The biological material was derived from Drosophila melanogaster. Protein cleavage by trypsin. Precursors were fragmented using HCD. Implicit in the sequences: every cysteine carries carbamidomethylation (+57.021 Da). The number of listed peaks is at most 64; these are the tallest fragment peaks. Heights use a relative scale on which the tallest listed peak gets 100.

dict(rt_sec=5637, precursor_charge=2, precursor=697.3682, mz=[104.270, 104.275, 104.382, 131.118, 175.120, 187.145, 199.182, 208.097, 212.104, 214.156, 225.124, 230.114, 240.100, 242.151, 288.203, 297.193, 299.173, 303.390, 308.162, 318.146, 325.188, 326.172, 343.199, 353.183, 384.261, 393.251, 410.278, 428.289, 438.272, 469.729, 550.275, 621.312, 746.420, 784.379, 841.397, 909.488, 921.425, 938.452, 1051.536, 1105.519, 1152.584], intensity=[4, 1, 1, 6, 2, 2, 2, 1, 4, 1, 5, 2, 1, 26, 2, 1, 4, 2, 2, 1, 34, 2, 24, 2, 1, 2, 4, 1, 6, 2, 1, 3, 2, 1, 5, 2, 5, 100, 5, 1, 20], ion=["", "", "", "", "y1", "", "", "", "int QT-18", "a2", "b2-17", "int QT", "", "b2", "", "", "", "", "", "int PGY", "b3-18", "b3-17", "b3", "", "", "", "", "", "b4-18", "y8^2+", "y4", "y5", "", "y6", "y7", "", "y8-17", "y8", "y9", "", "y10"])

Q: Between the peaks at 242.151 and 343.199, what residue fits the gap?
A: With a residue mass of 101.048, threonine (T) matches the gap of 101.048.

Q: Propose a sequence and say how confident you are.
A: IQTIPGYANNFR
Assignment confidence: very high

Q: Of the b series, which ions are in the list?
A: b2 and b3.